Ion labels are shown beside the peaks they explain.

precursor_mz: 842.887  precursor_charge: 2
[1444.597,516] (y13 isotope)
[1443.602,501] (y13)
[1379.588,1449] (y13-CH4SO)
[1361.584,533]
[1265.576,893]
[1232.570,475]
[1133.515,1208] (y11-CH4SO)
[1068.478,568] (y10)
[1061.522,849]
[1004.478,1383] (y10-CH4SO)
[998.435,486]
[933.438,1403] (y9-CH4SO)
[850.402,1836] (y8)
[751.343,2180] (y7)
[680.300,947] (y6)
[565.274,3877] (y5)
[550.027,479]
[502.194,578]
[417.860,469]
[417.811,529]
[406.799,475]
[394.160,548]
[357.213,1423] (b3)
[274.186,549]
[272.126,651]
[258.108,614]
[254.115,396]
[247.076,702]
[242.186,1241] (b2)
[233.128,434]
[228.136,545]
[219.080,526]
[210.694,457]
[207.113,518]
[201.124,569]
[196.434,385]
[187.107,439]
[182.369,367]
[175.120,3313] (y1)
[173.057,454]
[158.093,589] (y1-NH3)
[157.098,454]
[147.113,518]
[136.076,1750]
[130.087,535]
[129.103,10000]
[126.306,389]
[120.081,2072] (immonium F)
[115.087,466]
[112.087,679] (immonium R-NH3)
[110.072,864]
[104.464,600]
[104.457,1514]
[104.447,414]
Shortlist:
* LKDMEAM[Oxidation]VADGGFER: probable, 95%
Modified residues: oxidation on M7
Molecular formula: C70H113N19O25S2
Theoretical neutral mass: 1683.7596 Da
Intensity explained: 44%
Backbone bonds with an ion: 8 of 14
Organism: Bordetella bronchiseptica
Neutral mass: 1683.759 Da

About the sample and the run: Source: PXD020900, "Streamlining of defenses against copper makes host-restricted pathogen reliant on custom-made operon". Sample species: Bordetella bronchiseptica. The sample: material: cells; medium: Stainer-Scholte medium. Protein digestion was performed with trypsin. The spectra were recorded on Q Exactive.